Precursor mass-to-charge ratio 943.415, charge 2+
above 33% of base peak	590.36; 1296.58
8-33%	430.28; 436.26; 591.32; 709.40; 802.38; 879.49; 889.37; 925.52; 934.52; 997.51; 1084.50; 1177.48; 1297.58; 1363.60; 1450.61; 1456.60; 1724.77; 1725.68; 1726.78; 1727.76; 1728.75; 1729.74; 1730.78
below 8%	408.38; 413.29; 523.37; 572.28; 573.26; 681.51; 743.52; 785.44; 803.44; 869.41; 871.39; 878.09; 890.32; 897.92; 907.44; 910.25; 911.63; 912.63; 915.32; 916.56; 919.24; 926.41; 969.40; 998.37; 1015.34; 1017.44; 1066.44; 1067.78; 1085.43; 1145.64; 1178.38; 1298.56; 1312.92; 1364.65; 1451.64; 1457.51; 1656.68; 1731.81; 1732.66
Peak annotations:
- y4, 430.28
- y5, 590.36
- y7, 802.38
- y8, 889.37
- y9, 1017.44
- y10, 1177.48
- y12, 1363.60
- y13, 1450.61
- b1, 436.26
- b2, 523.37
- b4, 709.40
- b5, 869.41
- b6, 997.51
- b7, 1084.50
- b9, 1296.58
- b10, 1456.60
- y4-NH3, 413.29
- y5-H2O, 572.28
- y5-NH3, 573.26
- y7-NH3, 785.44
- y8-H2O, 871.39
- b7-H2O, 1066.44
- a1, 408.38
- a4, 681.51
- a6, 969.40
- parent-H2O²⁺, 934.52
- y5 isotope, 591.32
- y7 isotope, 803.44
- y8 isotope, 890.32
- b6 isotope, 998.37
- b7 isotope, 1085.43
- y10 isotope, 1178.38
- b9 isotope, 1297.58
- y12 isotope, 1364.65
- y13 isotope, 1451.64
- b10 isotope, 1457.51
Peptide candidates:
- [+304.2071]-MSGEC[+57.0215]QSPDC[+57.0215]PGTR | 0.99
Elemental formula: C67[13C]7H121N21[15N]2O28S3
Intensity explained: 72%
Cleavages seen: 8 of 13
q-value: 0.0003

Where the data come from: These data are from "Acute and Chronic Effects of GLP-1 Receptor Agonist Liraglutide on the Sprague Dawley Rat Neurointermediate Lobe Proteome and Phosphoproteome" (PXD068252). Biological source: Rattus norvegicus. Experimental condition: material: neurointermediate lobe of pituitary; strain: Sprague Dawley; fraction: 12. The peptides come from proteins digested with trypsin. Recorded with CID fragmentation (instrument: Orbitrap Fusion Lumos). Low-resolution MS/MS; allow 0.5 m/z on fragment masses.